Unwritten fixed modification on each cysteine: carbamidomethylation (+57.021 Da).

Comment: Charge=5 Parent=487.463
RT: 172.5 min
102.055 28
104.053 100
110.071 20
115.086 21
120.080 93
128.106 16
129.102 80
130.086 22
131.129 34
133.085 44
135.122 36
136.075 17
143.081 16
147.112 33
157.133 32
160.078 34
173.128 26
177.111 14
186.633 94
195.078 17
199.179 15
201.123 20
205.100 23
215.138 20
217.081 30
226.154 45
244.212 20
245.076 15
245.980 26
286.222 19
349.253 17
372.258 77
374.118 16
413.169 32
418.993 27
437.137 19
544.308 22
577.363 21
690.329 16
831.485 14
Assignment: MTDEEIMEKLRTIVSIGDPKK
Chance of being right: 60%
Could also be: anything else, 40%
Precursor neutral mass: 2432.279 Da
Labelled peaks: imm E (102.055), imm M (104.053), y1-H2O (129.102), y1-NH3 (130.086), y1 (147.112), y3++ (186.633), a2 (205.100), y3 (372.258), internal-DEE (374.118), y5 (544.308)

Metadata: This one is from Homo sapiens. Proteolysis was carried out with trypsin. The fragmentation method was HCD.